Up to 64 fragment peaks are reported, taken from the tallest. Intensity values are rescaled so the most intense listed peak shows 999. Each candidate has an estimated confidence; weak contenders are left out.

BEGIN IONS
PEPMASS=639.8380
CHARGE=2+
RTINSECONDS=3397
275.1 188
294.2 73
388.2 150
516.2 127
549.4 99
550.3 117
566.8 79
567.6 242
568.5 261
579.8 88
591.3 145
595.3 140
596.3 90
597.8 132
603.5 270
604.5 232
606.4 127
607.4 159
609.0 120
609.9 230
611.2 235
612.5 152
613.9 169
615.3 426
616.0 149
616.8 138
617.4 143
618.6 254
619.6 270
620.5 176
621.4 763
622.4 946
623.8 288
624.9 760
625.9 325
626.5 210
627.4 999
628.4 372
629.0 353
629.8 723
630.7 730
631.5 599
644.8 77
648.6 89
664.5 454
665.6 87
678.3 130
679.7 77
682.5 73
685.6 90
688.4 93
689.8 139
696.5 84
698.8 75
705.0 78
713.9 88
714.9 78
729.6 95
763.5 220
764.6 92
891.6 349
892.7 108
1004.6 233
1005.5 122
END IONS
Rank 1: NC(cam)IQVNQQLR(+6) (prob. 0.99)
Mods: carbamidomethylation on C2 and a heavy SILAC label on R10 | Precursor error: +0.7 ppm | Share of listed intensity explained: 23% | Cleavages seen: 6 of 9 | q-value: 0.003 | Protein match: YAP1-binding protein 1 (YBP1, P38315) | Protein positions: 485-494 | Stretches of unproven order: N1-C2, L9-R10
Fragment assignments: b2 275.1, y2 294.2, b3 388.2, b4 516.2, y4 550.3, b5 615.3, p-H2O^2 630.7, y5 664.5, y5 iso1 665.6, y6 763.5, y6 iso1 764.6, y7 891.6, y7 iso1 892.7, y8 1004.6, y8 iso1 1005.5

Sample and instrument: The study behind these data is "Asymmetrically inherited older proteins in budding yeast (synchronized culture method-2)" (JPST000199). Sample organism: Saccharomyces cerevisiae. Experimental condition: run type: fraction series; material: daughter cells; time: one synchronized cell cycle from virgin G1 cells; fraction: 20. Cleaved with trypsin. Analysis was carried out on LTQ Orbitrap. Fragment m/z values are accurate only to about 0.5.